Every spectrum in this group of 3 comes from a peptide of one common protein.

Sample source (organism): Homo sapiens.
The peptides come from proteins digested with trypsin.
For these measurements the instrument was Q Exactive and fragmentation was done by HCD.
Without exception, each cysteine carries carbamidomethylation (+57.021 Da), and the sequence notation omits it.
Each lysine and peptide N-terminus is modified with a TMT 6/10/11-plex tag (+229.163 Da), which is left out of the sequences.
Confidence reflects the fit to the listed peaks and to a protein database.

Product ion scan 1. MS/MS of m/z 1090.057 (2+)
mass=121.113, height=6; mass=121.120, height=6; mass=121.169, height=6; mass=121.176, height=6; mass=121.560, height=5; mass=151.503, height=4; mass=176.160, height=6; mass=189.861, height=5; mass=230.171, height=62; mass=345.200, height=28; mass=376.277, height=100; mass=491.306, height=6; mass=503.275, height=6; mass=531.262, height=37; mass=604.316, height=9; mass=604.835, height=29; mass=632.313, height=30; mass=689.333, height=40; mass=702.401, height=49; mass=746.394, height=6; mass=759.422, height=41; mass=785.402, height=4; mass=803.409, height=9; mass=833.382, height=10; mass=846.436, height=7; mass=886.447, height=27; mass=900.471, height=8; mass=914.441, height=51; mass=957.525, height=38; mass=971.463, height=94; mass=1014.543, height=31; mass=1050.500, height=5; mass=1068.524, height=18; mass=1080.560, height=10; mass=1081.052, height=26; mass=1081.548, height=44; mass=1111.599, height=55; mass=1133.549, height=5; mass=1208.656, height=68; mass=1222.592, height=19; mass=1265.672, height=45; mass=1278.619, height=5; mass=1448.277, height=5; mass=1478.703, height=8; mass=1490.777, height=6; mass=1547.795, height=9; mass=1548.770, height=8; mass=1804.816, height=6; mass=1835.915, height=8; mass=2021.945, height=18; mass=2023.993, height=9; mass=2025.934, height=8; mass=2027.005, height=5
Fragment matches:
376.277  y1 +K
491.306  y2 +D
702.401  y5 +PGG
759.422  y6 +G
957.525  y8 +PT
1014.543  y9 +G
1111.599  y10 +P
1208.656  y11 +P
604.835  y11++
1265.672  y12 +G
1490.777  y14 +PQ
1547.795  y15 +G
345.200  b1 +N(deam)
531.262  b3 +GE
632.313  b4 +T
689.333  b5 +G
914.441  b7 +PQ
971.463  b8 +G
1068.524  b9 +P
1222.592  b11 +PG
1050.500  b9-H2O
503.275  a3
604.316  a4
886.447  a7
1081.052  p-H2O++
1081.548  p-NH3++
230.171  intact tag
Best match: N(deam)GETGPQGPPGPTGPGGDK (prob. 0.99)

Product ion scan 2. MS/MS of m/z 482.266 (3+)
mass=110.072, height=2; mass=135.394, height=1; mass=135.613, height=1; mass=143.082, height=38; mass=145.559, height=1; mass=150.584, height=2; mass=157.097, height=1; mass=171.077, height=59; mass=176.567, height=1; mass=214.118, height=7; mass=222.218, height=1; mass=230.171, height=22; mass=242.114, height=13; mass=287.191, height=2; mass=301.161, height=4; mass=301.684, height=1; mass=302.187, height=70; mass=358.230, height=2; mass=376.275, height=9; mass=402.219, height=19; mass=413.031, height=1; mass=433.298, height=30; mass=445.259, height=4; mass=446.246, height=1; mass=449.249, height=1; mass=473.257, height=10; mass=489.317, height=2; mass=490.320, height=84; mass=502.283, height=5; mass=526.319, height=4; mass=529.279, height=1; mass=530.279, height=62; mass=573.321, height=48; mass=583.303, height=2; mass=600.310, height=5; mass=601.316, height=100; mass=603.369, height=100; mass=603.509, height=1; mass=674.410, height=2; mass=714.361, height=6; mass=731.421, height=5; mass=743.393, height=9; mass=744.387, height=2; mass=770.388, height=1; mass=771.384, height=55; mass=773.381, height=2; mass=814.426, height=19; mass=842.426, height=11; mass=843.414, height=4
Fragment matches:
376.275  y1 +K
433.298  y2 +G
490.320  y3 +G
603.369  y4 +P(ox)
302.187  y4++
674.410  y5 +A
731.421  y6 +G
287.191  b1 +G
402.219  b2 +D
473.257  b3 +A
530.279  b4 +G
601.316  b5 +A
714.361  b6 +P(ox)
771.384  b7 +G
842.426  b8 +A
583.303  b5-H2O
445.259  a3
502.283  a4
573.321  a5
743.393  a7
814.426  a8
143.082  internal P(ox)G-CO
171.077  internal P(ox)G
242.114  internal GAP(ox)
230.171  intact tag
Best match: GDAGAP(ox)GAP(ox)GGK (prob. 0.90)

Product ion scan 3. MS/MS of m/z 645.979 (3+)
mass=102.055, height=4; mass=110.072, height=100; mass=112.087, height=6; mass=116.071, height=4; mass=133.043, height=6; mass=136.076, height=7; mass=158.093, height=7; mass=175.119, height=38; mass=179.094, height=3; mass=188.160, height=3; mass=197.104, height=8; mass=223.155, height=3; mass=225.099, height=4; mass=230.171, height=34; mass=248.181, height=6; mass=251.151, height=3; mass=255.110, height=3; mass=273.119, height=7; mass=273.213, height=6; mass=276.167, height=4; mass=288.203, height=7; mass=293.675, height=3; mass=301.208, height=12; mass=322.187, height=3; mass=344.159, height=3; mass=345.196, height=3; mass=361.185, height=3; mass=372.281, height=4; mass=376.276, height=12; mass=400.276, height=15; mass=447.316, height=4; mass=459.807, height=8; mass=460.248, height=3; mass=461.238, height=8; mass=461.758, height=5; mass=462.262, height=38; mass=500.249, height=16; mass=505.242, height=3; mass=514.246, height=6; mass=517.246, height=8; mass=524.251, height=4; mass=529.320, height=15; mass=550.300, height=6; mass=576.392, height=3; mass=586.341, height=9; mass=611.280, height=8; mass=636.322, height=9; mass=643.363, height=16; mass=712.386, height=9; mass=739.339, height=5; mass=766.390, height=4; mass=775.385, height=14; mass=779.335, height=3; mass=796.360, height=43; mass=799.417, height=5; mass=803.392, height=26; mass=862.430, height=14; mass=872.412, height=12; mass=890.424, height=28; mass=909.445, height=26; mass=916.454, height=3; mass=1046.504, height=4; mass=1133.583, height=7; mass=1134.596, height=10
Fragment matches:
175.119  y1 +R
361.185  y3 +AD
524.251  y4 +Y
611.280  y5 +S
739.339  y6 +Q
796.360  y7 +G
909.445  y8 +L
1046.504  y9 +H
301.208  b1 +A
400.276  b2 +V
529.320  b3 +E
586.341  b4 +G
643.363  b5 +G
803.392  b6 +C
890.424  b7 +S
514.246  b8++ +H
158.093  y1-NH3
273.119  y2-NH3
344.159  y3-NH3
779.335  y7-NH3
872.412  b7-H2O
505.242  b8-H2O++
273.213  a1
372.281  a2
862.430  a7
197.104  internal SH-CO
223.155  internal HL-CO
225.099  internal SH
251.151  internal HL
102.055  E immonium
110.072  H immonium
112.087  R-NH3 immonium
133.043  C(cam) immonium
136.076  Y immonium
230.171  intact tag
Best match: AVEGGCSHLGQSYADR (prob. 0.99)

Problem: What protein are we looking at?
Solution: Collagen alpha-1(III) chain (COL3A1, P02461).

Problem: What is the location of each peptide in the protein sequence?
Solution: AVEGGCSHLGQSYADR (27-42), NGETGPQGPPGPTGPGGDK (611-629), GDAGAPGAPGGK (663-674).

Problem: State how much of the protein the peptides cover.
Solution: They cover 3% of the protein, 47 of its 1466 residues.